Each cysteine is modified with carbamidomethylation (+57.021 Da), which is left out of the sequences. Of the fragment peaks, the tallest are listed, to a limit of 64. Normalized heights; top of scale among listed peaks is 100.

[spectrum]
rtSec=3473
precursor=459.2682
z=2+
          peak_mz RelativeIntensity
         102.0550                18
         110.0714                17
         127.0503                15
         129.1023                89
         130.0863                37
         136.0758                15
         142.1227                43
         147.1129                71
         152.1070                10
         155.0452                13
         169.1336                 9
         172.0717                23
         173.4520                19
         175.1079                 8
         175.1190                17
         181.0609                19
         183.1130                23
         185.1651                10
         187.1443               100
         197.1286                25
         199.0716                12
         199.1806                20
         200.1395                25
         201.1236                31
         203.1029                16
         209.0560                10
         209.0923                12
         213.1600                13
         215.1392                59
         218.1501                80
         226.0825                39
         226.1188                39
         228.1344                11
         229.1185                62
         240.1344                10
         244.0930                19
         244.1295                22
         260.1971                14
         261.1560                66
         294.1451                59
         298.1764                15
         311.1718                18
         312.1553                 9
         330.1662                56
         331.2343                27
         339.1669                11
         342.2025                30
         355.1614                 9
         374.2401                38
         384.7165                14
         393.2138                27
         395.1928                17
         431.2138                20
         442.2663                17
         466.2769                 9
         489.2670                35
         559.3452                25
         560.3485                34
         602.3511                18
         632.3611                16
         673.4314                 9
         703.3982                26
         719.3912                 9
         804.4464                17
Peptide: ITTLDLNK - 99%
Matched intensity: 43%; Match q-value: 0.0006; Measured neutral mass: 916.522 Da; Stretches of unproven order: none
Fragment annotation: {"y1-H2O": 129.1023, "y1-NH3": 130.0863, "y1": 147.1129, "a2": 187.1443, "b2-H2O": 197.1286, "b2": 215.1392, "y2-NH3": 244.1295, "y2": 261.1560, "b3-H2O": 298.1764, "int TLD-H2O": 312.1553, "int TLD": 330.1662, "int LDL": 342.2025, "y3": 374.2401, "int TTLD": 431.2138, "y4": 489.2670, "y5": 602.3511, "y6": 703.3982, "y7": 804.4464}

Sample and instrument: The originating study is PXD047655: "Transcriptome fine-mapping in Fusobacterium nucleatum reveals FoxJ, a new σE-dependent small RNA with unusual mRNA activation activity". Sample species: Fusobacterium nucleatum subsp. nucleatum ATCC 23726. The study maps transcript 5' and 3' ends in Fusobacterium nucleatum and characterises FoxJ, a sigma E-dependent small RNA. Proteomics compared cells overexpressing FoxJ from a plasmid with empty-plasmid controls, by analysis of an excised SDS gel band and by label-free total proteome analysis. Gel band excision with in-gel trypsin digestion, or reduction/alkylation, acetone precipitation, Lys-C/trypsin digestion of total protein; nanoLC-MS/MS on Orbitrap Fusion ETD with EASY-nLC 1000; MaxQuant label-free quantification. Sample conditions: strain: ATCC 23726; material: cells; genome: NZ_CP028109.1. The proteins were cleaved with trypsin. Recorded with HCD fragmentation (instrument: Orbitrap Fusion).